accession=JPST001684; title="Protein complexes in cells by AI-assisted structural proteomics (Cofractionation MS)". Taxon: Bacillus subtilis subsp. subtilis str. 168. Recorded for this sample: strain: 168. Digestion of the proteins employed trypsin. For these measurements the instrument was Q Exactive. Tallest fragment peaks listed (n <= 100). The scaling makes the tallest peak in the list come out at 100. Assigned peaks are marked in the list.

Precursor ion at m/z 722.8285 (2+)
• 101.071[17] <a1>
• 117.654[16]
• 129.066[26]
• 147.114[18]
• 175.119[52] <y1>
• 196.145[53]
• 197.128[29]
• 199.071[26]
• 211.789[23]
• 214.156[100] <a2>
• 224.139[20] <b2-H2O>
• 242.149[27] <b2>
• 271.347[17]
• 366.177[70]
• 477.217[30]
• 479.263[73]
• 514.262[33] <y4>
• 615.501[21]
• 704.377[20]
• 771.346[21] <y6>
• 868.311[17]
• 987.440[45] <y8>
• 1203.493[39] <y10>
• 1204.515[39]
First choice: QLSESEQEMAHR - 0.90
Modifications: none
Formula: C57H93N19O23S
Precursor mass error: +0.8 ppm
Share of listed intensity explained: 43%
Protein match: DNA repair protein RecN (recN, P17894)
Position in protein: 178-189
Neutral mass: 1443.642 Da